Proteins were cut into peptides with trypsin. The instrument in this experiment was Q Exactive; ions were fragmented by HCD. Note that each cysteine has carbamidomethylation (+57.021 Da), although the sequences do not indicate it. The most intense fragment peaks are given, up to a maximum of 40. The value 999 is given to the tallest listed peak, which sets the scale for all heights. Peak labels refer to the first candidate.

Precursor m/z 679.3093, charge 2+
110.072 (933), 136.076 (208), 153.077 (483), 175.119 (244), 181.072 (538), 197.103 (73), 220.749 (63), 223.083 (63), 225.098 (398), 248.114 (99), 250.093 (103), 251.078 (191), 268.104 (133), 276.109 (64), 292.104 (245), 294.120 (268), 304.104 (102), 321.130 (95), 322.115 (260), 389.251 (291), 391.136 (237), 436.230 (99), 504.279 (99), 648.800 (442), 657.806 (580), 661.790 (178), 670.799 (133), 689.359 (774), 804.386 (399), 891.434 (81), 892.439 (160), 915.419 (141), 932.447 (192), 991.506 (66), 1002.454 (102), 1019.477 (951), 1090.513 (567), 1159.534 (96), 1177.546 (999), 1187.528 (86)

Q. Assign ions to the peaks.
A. 175.119 -> y1 | 389.251 -> y3 | 504.279 -> y4 | 689.359 -> y6 | 804.386 -> y7 | 932.447 -> y8 | 1019.477 -> y9 | 1090.513 -> y10 | 1177.546 -> y11 | 181.072 -> b1 | 268.104 -> b2 | 915.419 -> y8-NH3 | 1002.454 -> y9-NH3 | 1159.534 -> y11-H2O | 250.093 -> b2-H2O | 321.130 -> b3-H2O | 153.077 -> a1 | 670.799 -> precursor-NH3 2+ | 110.072 -> imm. H

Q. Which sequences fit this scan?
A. (+43.01)-HSASQDGQDTIR [0.90]

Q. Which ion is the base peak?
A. That peak, m/z 1177.546, is y11: the last 11 residues (SASQDGQDTIR), charge 1+.

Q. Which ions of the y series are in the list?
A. y1, y3, y4, y6, y7, y8, y9, y10 and y11.

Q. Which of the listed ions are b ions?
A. b1 and b2.